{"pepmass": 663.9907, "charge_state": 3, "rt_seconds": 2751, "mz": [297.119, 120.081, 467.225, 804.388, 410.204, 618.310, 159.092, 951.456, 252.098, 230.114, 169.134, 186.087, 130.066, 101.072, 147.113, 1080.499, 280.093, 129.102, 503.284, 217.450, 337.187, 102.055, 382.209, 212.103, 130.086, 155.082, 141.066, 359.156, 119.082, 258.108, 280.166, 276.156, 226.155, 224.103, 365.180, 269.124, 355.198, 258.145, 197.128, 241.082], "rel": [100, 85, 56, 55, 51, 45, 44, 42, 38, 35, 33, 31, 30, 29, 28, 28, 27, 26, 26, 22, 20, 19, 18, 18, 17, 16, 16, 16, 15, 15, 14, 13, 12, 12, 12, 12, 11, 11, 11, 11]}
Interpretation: none found

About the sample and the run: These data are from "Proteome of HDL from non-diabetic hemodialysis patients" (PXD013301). Species of origin: Homo sapiens. Conditions of this sample: material: HDL from plasma; clinical group: hemodialysis, non-diabetic. The protein sample was treated with trypsin for digestion. Note that the instrument was Q Exactive.